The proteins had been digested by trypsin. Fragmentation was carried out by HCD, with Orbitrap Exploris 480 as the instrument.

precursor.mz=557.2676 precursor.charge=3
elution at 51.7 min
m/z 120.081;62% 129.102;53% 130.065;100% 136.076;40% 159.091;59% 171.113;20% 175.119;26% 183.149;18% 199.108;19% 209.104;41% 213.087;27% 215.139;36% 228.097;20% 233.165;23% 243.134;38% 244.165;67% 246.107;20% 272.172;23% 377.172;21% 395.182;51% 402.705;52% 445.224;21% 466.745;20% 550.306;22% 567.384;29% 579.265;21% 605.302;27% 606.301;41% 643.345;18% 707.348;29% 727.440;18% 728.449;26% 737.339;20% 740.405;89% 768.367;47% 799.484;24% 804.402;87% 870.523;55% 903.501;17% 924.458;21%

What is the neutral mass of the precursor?
The calculation (m/z − 1.00728) × 3 returns 1668.781 Da.

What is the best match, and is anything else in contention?
1. HAWPSWTPTANM[+15.9949]VR | 99%

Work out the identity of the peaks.
175.119 [y1] | 606.301 [y5] | 707.348 [y6] | 804.402 [y7] | 402.705 [y7^2+] | 209.104 [b2] | 395.182 [b3] | 579.265 [b5] | 740.405 [y7-CH4SO] | 377.172 [b3-H2O] | 159.091 [imm W]

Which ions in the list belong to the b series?
b2, b3 and b5.

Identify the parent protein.
ErfK/YbiS/YcfS/YnhG family protein (Pden_0807, A1B075), residues 119 to 132.

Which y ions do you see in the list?
y1, y5, y6 and y7.